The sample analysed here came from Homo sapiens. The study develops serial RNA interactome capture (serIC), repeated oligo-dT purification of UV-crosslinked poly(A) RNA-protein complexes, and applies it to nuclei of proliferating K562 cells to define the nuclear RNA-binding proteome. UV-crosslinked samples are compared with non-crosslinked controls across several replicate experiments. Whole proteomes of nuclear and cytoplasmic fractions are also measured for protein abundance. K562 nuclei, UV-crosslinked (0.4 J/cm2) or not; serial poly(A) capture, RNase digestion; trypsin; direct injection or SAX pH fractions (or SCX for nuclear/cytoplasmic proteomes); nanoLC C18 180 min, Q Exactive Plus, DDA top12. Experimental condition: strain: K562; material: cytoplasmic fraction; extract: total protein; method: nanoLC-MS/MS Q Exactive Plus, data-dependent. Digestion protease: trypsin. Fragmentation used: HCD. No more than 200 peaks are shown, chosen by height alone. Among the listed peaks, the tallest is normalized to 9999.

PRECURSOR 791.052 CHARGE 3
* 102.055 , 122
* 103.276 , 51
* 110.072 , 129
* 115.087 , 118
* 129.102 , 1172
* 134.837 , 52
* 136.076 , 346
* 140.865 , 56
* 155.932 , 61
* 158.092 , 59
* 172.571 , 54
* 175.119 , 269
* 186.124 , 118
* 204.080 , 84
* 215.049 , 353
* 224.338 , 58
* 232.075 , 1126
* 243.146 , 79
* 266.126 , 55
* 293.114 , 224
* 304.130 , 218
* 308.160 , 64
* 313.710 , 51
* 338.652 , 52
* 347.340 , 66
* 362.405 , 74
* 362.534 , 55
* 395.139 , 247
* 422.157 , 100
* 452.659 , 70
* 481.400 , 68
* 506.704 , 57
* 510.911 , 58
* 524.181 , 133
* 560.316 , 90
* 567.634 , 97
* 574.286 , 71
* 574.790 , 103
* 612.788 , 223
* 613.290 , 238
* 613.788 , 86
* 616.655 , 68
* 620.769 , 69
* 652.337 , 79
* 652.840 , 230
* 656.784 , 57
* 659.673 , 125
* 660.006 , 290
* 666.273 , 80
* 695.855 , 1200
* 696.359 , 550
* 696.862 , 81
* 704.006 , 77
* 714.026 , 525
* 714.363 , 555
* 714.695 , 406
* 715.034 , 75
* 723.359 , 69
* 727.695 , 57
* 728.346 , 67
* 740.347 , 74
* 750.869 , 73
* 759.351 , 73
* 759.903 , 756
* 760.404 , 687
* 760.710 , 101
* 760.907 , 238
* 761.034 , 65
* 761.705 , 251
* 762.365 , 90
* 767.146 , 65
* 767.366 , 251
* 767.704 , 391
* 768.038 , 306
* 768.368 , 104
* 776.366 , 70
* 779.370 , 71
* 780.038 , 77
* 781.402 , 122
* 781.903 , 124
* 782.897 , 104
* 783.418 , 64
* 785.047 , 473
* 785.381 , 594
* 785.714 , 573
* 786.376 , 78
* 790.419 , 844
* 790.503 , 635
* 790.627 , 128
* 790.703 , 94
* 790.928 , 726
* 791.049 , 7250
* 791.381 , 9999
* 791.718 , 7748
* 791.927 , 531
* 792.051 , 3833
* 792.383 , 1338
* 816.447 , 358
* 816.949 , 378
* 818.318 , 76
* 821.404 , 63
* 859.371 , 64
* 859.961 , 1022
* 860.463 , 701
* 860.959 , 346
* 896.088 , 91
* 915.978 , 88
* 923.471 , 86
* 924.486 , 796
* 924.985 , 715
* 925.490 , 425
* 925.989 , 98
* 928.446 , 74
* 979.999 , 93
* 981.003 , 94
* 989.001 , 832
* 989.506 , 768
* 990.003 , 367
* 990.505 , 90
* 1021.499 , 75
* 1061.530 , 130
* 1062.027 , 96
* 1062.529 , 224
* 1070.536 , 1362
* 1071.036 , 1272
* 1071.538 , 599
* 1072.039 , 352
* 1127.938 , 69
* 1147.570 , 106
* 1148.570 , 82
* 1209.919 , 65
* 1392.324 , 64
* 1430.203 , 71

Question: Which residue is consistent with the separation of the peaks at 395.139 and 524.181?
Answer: Gap of 129.042 observed, consistent with residue mass 129.043 for glutamate (E).

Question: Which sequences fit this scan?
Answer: AC[+57.0215]YEESLKSRPGTASSSGGSIAR (0.99)

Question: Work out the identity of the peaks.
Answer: imm(E) = 102.06, imm(Y) = 136.08, y1-NH3 = 158.09, y1 = 175.12, a2 = 204.08, b2 = 232.08, y5-H2O++ = 243.15, internal YE = 293.11, b3 = 395.14, internal YEE = 422.16, b4 = 524.18, y6 = 560.32, y13++ = 574.29, b10++ = 612.79, b10++ iso1 = 613.29, b10++ iso2 = 613.79, y14++ = 652.34, y20+++ = 659.67, y20+++ iso1 = 660.01, y15++ = 695.86, y15++ iso1 = 696.36, y15++ iso2 = 696.86, y21+++ = 714.03, y21+++ iso1 = 714.36, y21+++ iso2 = 714.70, y21+++ iso3 = 715.03, b13++ = 740.35, y16++ = 759.90, y16++ iso1 = 760.40, y16++ iso2 = 760.91, y22+++ = 767.37, y22+++ iso1 = 767.70, y22+++ iso2 = 768.04, y22+++ iso3 = 768.37, parent-H2O+++ = 785.05, parent-H2O+++ iso1 = 785.38, parent-H2O+++ iso2 = 785.71, parent+++ = 791.05, parent+++ iso1 = 791.38, parent+++ iso2 = 791.72, parent+++ iso3 = 792.05, y17++ = 816.45, y17++ iso1 = 816.95, y9 = 821.40, y18++ = 859.96, y18++ iso1 = 860.46, y18++ iso2 = 860.96, y19-NH3++ = 915.98, y19++ = 924.49, y19++ iso1 = 924.99, y19++ iso2 = 925.49, y19++ iso3 = 925.99, y20-H2O++ = 980.00, y20++ = 989.00, y20++ iso1 = 989.51, y20++ iso2 = 990.00, y20++ iso3 = 990.51, y21-H2O++ = 1061.53, y21-H2O++ iso1 = 1062.03, y21-H2O++ iso2 = 1062.53, y21++ = 1070.54, y21++ iso1 = 1071.04, y21++ iso2 = 1071.54, y21++ iso3 = 1072.04, y13 = 1147.57, y13 iso1 = 1148.57